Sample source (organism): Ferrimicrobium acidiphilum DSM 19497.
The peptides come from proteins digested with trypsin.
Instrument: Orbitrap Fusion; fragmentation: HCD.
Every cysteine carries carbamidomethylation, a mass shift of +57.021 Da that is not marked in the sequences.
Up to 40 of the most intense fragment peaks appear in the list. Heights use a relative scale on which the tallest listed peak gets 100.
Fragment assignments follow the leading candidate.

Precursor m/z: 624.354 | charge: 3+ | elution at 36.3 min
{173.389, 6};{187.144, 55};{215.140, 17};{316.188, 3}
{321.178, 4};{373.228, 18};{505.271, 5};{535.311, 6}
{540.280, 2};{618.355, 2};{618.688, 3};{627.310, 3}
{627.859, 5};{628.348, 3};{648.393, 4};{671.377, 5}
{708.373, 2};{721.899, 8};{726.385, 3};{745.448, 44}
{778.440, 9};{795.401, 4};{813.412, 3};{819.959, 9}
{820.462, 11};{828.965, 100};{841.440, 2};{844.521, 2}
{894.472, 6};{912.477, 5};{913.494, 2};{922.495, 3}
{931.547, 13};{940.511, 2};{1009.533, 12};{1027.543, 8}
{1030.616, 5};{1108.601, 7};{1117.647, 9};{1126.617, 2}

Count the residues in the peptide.
18 residues long.

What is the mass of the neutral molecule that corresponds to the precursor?
1870.040 Da. Working: subtract the proton mass 1.00728 from the m/z, then multiply by 3.

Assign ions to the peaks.
321.178 (y3 +SSK); 535.311 (y5 +TL); 648.393 (y6 +L); 745.448 (y7 +P); 373.228 (y7++); 844.521 (y8 +V); 931.547 (y9 +S); 1030.616 (y10 +V); 1117.647 (y11 +S); 627.859 (y12++ +H); 671.377 (y13++ +S); 721.899 (y14++ +T); 778.440 (y15++ +L); 828.965 (y16++ +T); 215.140 (b2 +TI); 316.188 (b3 +T); 841.440 (b8); 940.511 (b9 +V); 1027.543 (b10 +S); 1126.617 (b11 +V); 819.959 (y16-H2O++); 922.495 (b9-H2O); 1009.533 (b10-H2O); 505.271 (b10-H2O++); 1108.601 (b11-H2O); 187.144 (a2); 618.355 (parent-H2O+++); 618.688 (parent-NH3+++); 820.462 (y16-H2O++ isotope)

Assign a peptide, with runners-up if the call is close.
TITLTSHSVSVPLTLSSK
Reliability: firm, 99%

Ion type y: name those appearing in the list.
y3, y5, y6, y7, y8, y9, y10, y11, y12, y13, y14, y15 and y16.

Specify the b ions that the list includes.
b2, b3, b8, b9, b10 and b11.

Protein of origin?
Uncharacterized protein (FEAC_18150, A0A0D8FT46), residues 487 to 504.